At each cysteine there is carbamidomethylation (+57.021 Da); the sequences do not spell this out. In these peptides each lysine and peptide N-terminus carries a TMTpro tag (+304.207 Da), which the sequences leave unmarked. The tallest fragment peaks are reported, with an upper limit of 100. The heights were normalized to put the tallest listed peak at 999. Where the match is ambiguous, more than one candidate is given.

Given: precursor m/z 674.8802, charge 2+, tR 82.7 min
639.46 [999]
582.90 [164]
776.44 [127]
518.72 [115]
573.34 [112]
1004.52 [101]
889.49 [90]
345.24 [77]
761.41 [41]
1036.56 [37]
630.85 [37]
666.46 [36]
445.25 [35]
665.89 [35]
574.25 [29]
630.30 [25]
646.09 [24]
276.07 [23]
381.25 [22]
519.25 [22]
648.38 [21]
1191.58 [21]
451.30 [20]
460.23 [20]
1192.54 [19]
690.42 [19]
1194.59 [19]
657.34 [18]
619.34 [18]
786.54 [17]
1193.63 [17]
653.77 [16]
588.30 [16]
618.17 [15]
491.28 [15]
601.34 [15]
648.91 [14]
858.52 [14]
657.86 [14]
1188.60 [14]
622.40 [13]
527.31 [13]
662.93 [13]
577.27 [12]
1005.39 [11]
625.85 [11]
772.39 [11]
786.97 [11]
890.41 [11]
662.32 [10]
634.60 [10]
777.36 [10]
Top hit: WGLDIDGLR (very strong)
Mods: only the fixed ones
Formula: C55[13C]7H98N14[15N]2O17
Monoisotopic mass: 1347.7471 Da
Precursor error: -1.0 ppm
Explained intensity: 23%
Cleavages seen: 3 of 8
From protein: tRNA (guanine-N(7)-)-methyltransferase (trmB, A0A291QBJ3)
Protein positions: 65-73
Measured neutral mass: 1347.746 Da
Stretches of unproven order: W1-D4, G7-R9
Peaks accounted for: 776.44 b(4)+ | 573.34 y(5)+ | 1004.52 b(6)+ | 889.49 b(5)+ | 345.24 y(3)+ | 665.89 precursor-H2O++ | 574.25 y(5)+ isotope | 1005.39 b(6)+ isotope | 890.41 b(5)+ isotope | 777.36 b(4)+ isotope

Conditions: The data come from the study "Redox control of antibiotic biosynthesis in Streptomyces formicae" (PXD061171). The biological source of the sample is Streptomyces formicae. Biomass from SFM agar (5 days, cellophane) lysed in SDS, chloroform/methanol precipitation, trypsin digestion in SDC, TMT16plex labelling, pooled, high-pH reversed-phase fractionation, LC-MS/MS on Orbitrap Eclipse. Sample details: material: whole-cell biomass; medium: SFM agar; time: 5 days growth. The sample was digested using trypsin. How were the spectra acquired? On Orbitrap Eclipse, using CID. Fragment masses are of low resolution, good to about 0.5 m/z.